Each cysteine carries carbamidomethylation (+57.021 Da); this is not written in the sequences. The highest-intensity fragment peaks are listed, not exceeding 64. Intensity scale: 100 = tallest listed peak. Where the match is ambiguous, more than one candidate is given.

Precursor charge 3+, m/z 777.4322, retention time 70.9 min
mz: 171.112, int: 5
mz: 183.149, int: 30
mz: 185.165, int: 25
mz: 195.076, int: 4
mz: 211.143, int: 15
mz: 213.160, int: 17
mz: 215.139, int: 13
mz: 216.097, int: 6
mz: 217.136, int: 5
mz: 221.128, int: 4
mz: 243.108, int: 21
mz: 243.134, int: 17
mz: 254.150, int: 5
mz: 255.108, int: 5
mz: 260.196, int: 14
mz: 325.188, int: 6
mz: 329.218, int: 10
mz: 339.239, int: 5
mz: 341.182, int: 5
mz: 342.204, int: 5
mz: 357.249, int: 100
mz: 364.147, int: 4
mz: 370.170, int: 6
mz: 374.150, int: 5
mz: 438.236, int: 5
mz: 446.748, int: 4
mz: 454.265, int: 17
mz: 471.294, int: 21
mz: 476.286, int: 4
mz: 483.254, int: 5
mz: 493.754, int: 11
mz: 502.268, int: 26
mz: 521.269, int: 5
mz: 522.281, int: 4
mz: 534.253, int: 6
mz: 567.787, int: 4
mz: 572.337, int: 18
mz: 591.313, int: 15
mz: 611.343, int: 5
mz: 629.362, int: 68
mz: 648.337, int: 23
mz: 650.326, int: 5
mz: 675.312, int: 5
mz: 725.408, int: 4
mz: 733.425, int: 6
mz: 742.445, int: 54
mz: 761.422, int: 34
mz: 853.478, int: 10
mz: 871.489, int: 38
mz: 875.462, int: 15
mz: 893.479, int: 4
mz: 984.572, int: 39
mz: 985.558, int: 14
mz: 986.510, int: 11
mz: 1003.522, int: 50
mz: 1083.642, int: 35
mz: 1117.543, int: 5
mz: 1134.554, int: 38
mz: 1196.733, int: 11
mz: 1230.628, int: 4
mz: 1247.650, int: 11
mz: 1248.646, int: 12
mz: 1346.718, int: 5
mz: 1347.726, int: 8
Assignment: KVTFN[Deamidated]GLNQMIVIELGTNPLK - 99%
PTMs: deamidation on N5 | Chemical formula: C105H176N26O31S | Precursor mass error: +1.4 ppm | Intensity explained: 87% | Backbone bonds with an ion: 17 of 20 | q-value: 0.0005 | Protein match: Decorin (DCN, P07585) | Position in protein: 167-187 | Species: Homo sapiens | Observed mass: 2329.275 Da | Order taken from the database: K1-T3, L20-K21
What each peak is:
mz: 171.112, int: 5 (internal-GL)
mz: 183.149, int: 30 (n/a)
mz: 185.165, int: 25 (internal-IV-CO)
mz: 195.076, int: 4 (n/a)
mz: 211.143, int: 15 (b(2)-NH3)
mz: 213.160, int: 17 (internal-IV)
mz: 215.139, int: 13 (internal-IE-CO)
mz: 216.097, int: 6 (internal-TN)
mz: 217.136, int: 5 (n/a)
mz: 221.128, int: 4 (n/a)
mz: 243.108, int: 21 (internal-NQ)
mz: 243.134, int: 17 (internal-IE)
mz: 254.150, int: 5 (n/a)
mz: 255.108, int: 5 (n/a)
mz: 260.196, int: 14 (y(2))
mz: 325.188, int: 6 (internal-NPL)
mz: 329.218, int: 10 (b(3))
mz: 339.239, int: 5 (y(3)-H2O)
mz: 341.182, int: 5 (n/a)
mz: 342.204, int: 5 (internal-VIE)
mz: 357.249, int: 100 (y(3))
mz: 364.147, int: 4 (n/a)
mz: 370.170, int: 6 (internal-GTNP)
mz: 374.150, int: 5 (internal-NQM)
mz: 438.236, int: 5 (b(8)²⁺)
mz: 446.748, int: 4 (n/a)
mz: 454.265, int: 17 (y(4)-NH3)
mz: 471.294, int: 21 (y(4))
mz: 476.286, int: 4 (b(4))
mz: 483.254, int: 5 (n/a)
mz: 493.754, int: 11 (b(9)-NH3²⁺)
mz: 502.268, int: 26 (b(9)²⁺)
mz: 521.269, int: 5 (n/a)
mz: 522.281, int: 4 (n/a)
mz: 534.253, int: 6 (n/a)
mz: 567.787, int: 4 (b(10)²⁺)
mz: 572.337, int: 18 (y(5))
mz: 591.313, int: 15 (b(5))
mz: 611.343, int: 5 (y(6)-H2O)
mz: 629.362, int: 68 (y(6))
mz: 648.337, int: 23 (b(6))
mz: 650.326, int: 5 (n/a)
mz: 675.312, int: 5 (n/a)
mz: 725.408, int: 4 (n/a)
mz: 733.425, int: 6 (a(7))
mz: 742.445, int: 54 (y(7))
mz: 761.422, int: 34 (b(7))
mz: 853.478, int: 10 (y(8)-H2O)
mz: 871.489, int: 38 (y(8))
mz: 875.462, int: 15 (b(8))
mz: 893.479, int: 4 (n/a)
mz: 984.572, int: 39 (y(9))
mz: 985.558, int: 14 (n/a)
mz: 986.510, int: 11 (n/a)
mz: 1003.522, int: 50 (b(9))
mz: 1083.642, int: 35 (y(10))
mz: 1117.543, int: 5 (b(10)-NH3)
mz: 1134.554, int: 38 (b(10))
mz: 1196.733, int: 11 (y(11))
mz: 1230.628, int: 4 (b(11)-NH3)
mz: 1247.650, int: 11 (b(11))
mz: 1248.646, int: 12 (b(11) iso1)
mz: 1346.718, int: 5 (b(12))
mz: 1347.726, int: 8 (b(12) iso1)

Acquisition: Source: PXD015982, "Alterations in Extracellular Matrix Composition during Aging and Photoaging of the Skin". Species of origin: Homo sapiens. Conditions of this sample: material: skin, inner arm (sun-protected); extract: cellular fraction (NaCl/CHAPS). Protein digestion was performed with trypsin. The measurements were made on LTQ Orbitrap Velos.